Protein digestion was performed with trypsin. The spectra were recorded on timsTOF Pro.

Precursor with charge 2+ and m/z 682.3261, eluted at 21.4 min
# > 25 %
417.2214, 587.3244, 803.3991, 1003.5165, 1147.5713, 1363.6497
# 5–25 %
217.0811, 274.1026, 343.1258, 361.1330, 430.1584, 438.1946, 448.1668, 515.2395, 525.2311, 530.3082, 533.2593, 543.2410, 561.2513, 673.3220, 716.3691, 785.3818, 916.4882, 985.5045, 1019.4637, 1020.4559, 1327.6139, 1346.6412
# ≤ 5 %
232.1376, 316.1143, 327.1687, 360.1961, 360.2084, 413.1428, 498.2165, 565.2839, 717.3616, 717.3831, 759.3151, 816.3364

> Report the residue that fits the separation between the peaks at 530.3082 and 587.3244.
Difference 57.0162, in line with glycine (G) (residue mass 57.0215).

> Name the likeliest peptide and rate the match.
SEGSSISEGIGQGR
Confidence in the match: 99%

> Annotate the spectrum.
803.3991  y(8)
587.3244  y(6)
1363.6497  parent
417.2214  y(4)
1003.5165  y(10)
1147.5713  y(12)
916.4882  y(9)
716.3691  y(7)
543.2410  b(6)-H2O
430.1584  b(5)-H2O
343.1258  b(4)-H2O
561.2513  b(6)
533.2593  a(6)
448.1668  b(5)
530.3082  y(5)
361.1330  b(4)
785.3818  y(8)-H2O
673.3220  parent-H2O^2
274.1026  b(3)
985.5045  y(10)-H2O
217.0811  b(2)
232.1376  y(2)
759.3151  b(8)-H2O
360.1961  y(3)
565.2839  y(12)-H2O^2
816.3364  b(9)-H2O

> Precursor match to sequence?
Computed m/z 682.3260, giving +0.1 ppm error.

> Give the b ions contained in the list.
b2, b3, b4, b5 and b6.